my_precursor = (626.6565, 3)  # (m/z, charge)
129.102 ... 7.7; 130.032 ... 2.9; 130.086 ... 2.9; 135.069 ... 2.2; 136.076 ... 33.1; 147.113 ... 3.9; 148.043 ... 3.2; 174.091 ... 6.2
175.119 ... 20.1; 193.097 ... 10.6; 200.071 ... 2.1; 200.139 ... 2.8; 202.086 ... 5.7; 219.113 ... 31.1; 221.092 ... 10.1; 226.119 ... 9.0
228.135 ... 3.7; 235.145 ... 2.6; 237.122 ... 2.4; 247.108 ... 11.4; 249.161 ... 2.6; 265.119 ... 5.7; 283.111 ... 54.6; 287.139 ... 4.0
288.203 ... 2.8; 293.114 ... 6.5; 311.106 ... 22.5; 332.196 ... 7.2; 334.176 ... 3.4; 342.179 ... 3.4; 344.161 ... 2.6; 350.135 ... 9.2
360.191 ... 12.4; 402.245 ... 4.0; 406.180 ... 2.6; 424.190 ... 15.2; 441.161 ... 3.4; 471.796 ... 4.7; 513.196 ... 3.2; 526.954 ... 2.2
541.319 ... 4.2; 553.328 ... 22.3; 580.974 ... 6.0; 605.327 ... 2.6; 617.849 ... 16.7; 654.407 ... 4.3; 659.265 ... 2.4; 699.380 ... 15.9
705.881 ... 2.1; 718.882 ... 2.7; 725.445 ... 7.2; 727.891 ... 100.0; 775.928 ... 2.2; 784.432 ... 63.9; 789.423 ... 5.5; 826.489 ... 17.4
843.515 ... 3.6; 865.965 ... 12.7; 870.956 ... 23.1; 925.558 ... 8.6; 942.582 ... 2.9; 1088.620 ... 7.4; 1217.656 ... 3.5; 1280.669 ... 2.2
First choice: M(+15.99)YLGYEYVTAIRNLR (0.99)
PTMs: oxidation on M1
Elemental formula: C85H132N22O24S
Mass error: -1.5 ppm
Intensity explained: 78%
Precursor neutral mass: 1876.948 Da
Order not fixed by the main ion series: T9-R12
Peak identities:
m/z 175.119: y1
m/z 288.203: y2
m/z 402.245: y3
m/z 843.515: y7
m/z 942.582: y8
m/z 471.796: y8^2+
m/z 553.328: y9^2+
m/z 617.849: y10^2+
m/z 699.380: y11^2+
m/z 727.891: y12^2+
m/z 784.432: y13^2+
m/z 865.965: y14^2+
m/z 311.106: b2
m/z 424.190: b3
m/z 541.319: y4-17
m/z 654.407: y5-17
m/z 725.445: y6-17
m/z 826.489: y7-17
m/z 925.558: y8-17
m/z 1088.620: y9-17
m/z 1217.656: y10-17
m/z 718.882: y12-18^2+
m/z 247.108: b2-64
m/z 360.191: b3-64
m/z 406.180: b3-18
m/z 283.111: a2
m/z 605.327: parent-64^3+
m/z 193.097: int(GY-28)
m/z 200.139: int(NL-28)
m/z 221.092: int(GY)
m/z 228.135: int(NL)
m/z 265.119: int(YE-28)
m/z 293.114: int(YE)
m/z 334.176: int(YLG)
m/z 350.135: int(GYE)
m/z 513.196: int(GYEY)
m/z 136.076: immonium Y

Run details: Biological source: Homo sapiens. Recorded for this sample: strain: primary adipose-derived stem cells; medium: StemPro E8 serum- and albumin-free medium; time: 24 h preconditioning; method: nanoUPLC C18 reversed phase, Q Exactive Plus, positive mode, label-free. The digest was prepared with trypsin. Which fragmentation method? HCD.